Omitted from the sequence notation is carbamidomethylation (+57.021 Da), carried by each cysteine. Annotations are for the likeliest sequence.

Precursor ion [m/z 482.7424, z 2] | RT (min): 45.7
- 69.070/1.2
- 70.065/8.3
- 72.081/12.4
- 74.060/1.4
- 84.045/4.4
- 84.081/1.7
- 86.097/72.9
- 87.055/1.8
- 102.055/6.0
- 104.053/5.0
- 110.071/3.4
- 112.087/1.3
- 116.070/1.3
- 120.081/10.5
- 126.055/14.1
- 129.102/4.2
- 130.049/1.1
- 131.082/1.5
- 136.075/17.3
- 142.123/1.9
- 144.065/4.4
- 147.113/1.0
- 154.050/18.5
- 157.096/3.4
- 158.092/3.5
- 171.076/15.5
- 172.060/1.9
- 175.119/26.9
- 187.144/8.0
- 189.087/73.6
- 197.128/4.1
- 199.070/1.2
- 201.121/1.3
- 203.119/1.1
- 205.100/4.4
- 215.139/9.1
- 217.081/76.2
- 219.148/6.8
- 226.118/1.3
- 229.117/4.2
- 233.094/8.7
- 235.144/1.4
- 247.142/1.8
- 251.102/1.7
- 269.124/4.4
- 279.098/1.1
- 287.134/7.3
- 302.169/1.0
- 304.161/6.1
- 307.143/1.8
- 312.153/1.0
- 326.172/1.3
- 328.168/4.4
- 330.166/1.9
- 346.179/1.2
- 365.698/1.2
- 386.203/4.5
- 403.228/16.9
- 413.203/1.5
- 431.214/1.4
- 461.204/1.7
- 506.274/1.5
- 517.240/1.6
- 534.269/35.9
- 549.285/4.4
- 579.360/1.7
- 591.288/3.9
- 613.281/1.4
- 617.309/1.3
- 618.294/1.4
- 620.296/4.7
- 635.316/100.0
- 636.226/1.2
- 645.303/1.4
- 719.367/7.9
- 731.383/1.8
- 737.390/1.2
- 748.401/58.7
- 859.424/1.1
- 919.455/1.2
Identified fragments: 175.119 -> y1 | 304.161 -> y2 | 403.228 -> y3 | 534.269 -> y4 | 635.316 -> y5 | 748.401 -> y6 | 217.081 -> b2 | 330.166 -> b3 | 431.214 -> b4 | 158.092 -> y1-NH3 | 287.134 -> y2-NH3 | 386.203 -> y3-NH3 | 517.240 -> y4-NH3 | 617.309 -> y5-H2O | 618.294 -> y5-NH3 | 365.698 -> y6-H2O^2 | 199.070 -> b2-H2O | 312.153 -> b3-H2O | 413.203 -> b4-H2O | 189.087 -> a2 | 302.169 -> a3 | 187.144 -> int IT-CO | 197.128 -> int IT-H2O | 201.121 -> int VE-CO | 205.100 -> int TM-CO | 215.139 -> int IT | 229.117 -> int VE | 233.094 -> int TM | 328.168 -> int ITM-H2O | 346.179 -> int ITM | 461.204 -> int TMVE | 72.081 -> V immonium | 74.060 -> T immonium | 84.045 -> E-H2O immonium | 86.097 -> L/I immonium | 102.055 -> E immonium | 104.053 -> M immonium | 112.087 -> R-NH3 immonium
Hits:
1) SEITMVER [99%]
Modifications: none | Formula: C39H69N11O15S | Monoisotopic mass: 963.4695 Da | Error: +0.7 ppm | Explained intensity: 77% | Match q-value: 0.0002 | Source protein: SLC25A23S (MEDL_18831, A0A8S3RCR9) | Protein positions: 281-288 | Neutral mass: 963.470 Da

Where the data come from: This one is from Mytilus edulis. Sample details: material: digestive gland mitochondria; extract: phosphoprotein enrichment; treatment: hypoxia-reoxygenation (10 min anoxia, 15 min reoxygenation). Enzymatic digestion was performed using trypsin. Instrument used: Q Exactive.